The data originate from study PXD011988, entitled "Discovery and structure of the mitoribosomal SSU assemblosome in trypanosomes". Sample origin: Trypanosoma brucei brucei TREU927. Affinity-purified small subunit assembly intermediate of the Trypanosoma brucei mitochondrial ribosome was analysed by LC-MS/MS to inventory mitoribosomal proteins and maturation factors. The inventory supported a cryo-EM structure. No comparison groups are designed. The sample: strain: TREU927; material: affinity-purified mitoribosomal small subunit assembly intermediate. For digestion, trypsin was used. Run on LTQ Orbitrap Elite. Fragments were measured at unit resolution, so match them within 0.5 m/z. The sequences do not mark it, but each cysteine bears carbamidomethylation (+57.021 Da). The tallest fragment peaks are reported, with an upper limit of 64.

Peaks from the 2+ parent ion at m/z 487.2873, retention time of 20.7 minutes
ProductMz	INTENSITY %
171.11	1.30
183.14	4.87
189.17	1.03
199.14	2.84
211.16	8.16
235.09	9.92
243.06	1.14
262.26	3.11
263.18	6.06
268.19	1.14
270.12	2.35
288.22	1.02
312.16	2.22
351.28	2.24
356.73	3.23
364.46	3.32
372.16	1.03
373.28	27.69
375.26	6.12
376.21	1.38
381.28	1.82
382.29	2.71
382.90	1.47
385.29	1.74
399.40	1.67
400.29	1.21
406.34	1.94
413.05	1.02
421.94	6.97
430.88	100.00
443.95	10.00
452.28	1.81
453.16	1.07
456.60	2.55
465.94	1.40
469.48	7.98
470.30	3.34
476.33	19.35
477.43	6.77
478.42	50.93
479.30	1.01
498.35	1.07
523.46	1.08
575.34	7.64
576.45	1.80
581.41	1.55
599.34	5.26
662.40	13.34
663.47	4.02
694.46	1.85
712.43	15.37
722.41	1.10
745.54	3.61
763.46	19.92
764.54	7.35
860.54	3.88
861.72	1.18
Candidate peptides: {"LPTSVTLSR": "99%"}
Molecular formula: C42H76N12O14
Calculated monoisotopic mass: 972.5604 Da
Error: -0.4 ppm
Backbone bonds with an ion: 7 of 8
Protein: Uncharacterized protein (Tb10.26.1000, Q389N4)
Residues: 192-200
Species: Trypanosoma brucei
Order not shown by the fragments: S8-R9
Peak labels: 430.88 (y8++), 478.42 (precursor-H2O++), 373.28 (y7-H2O++), 763.46 (y7), 476.33 (y4), 712.43 (b7), 662.40 (y6), 211.16 (b2), 575.34 (y5), 764.54 (y7 13C), 477.43 (y4 13C), 375.26 (y3), 599.34 (b6), 183.14 (a2), 663.47 (y6 13C), 860.54 (y8), 745.54 (y7-H2O), 262.26 (y2), 312.16 (b3), 576.45 (y5 13C), 376.21 (y3 13C), 861.72 (y8 13C)